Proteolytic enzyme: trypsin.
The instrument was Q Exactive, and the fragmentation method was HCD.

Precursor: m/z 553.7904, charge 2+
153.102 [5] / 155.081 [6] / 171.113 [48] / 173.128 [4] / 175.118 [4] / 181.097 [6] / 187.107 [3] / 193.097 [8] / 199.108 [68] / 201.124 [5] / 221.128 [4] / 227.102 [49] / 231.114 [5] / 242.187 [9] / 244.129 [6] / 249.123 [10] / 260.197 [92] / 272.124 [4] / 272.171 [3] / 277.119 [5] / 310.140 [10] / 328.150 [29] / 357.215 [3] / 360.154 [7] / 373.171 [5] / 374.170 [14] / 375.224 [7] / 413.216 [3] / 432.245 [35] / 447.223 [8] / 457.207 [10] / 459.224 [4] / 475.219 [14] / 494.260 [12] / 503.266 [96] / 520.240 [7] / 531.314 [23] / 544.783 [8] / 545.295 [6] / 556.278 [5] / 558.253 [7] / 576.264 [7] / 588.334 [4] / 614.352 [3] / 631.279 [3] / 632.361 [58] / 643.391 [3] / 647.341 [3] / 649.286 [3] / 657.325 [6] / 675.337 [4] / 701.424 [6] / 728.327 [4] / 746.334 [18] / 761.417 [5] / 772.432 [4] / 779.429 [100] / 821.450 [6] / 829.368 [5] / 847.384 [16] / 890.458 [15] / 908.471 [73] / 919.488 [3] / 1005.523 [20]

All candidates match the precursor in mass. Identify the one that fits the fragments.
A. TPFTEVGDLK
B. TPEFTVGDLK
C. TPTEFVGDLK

Option B. The number of matched b and y ions is 13 for A, 15 for B and 11 for C.

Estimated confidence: 99%
Fragment assignments: 779.429: y7, 503.266: y9^2+, 260.197: y2, 908.471: y8, 199.108: b2, 632.361: y6, 227.102: internal PE, 171.113: a2, 432.245: y4, 328.150: b3, 531.314: y5, 1005.523: y9, 847.384: b8, 890.458: y8-H2O, 374.170: internal PEF, 475.219: b4, 494.260: y9-H2O^2+, 249.123: internal FT, 457.207: b4-H2O, 310.140: b3-H2O, 242.187: y2-H2O, 544.783: precursor-H2O^2+, 447.223: a4, 375.224: y3, 558.253: b5-H2O, 576.264: b5, 657.325: b6-H2O, 181.097: b2-H2O, 231.114: internal FT-H2O, 761.417: y7-H2O, 829.368: b8-H2O, 373.171: internal TVGD, 201.124: internal TV, 277.119: internal EF, 221.128: internal FT-CO, 173.128: internal TV-CO, 272.124: internal VGD, 675.337: b6, 614.352: y6-H2O, 357.215: y3-H2O, 647.341: a6